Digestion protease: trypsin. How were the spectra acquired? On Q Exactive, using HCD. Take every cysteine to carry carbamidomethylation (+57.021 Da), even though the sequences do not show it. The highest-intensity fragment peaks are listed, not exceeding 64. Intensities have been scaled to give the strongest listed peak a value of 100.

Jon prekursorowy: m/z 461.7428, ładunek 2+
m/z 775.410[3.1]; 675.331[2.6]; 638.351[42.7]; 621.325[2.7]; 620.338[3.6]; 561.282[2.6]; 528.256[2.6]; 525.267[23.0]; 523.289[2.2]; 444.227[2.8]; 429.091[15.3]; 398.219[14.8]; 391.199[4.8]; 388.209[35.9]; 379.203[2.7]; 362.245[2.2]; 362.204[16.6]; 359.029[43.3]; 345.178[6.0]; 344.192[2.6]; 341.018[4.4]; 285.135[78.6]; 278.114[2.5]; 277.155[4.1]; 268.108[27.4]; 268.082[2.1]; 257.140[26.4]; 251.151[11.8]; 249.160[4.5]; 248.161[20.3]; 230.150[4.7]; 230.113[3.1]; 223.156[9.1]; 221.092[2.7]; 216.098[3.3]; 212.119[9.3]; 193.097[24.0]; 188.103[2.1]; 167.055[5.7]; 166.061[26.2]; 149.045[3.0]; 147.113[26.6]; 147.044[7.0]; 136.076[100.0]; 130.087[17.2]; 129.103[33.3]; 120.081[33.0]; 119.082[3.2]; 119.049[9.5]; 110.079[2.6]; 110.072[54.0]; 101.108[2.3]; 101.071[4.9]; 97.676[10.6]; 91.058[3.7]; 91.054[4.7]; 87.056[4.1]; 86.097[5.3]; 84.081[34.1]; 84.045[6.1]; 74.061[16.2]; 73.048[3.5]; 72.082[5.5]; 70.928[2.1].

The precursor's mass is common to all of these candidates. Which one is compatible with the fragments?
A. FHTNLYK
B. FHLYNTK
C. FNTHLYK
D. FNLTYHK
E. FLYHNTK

B, sequence FHLYNTK. The counts of b and y ions that match are 5 for A, 11 for B, 3 for C, 3 for D and 7 for E.

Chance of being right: 0.99
Ions assigned:
  74.061 imm. T
  84.081 imm. K-NH3
  86.097 imm. L/I
  87.056 imm. N
  101.108 imm. K
  110.072 imm. H
  120.081 imm. F
  129.103 y1-H2O
  130.087 y1-NH3
  136.076 imm. Y
  147.113 y1
  188.103 NT-CO internal
  216.098 NT internal
  223.156 HL-CO internal
  230.150 y2-H2O
  248.161 y2
  249.160 LY-CO internal
  251.151 HL internal
  257.140 a2
  277.155 LY internal
  278.114 YN internal
  285.135 b2
  344.192 y3-H2O
  345.178 y3-NH3
  362.204 y3
  379.203 y6-H2O(2+)
  388.209 y6(2+)
  391.199 LYN internal
  398.219 b3
  525.267 y4
  528.256 HLYN internal
  561.282 b4
  620.338 y5-H2O
  621.325 y5-NH3
  638.351 y5
  675.331 b5
  775.410 y6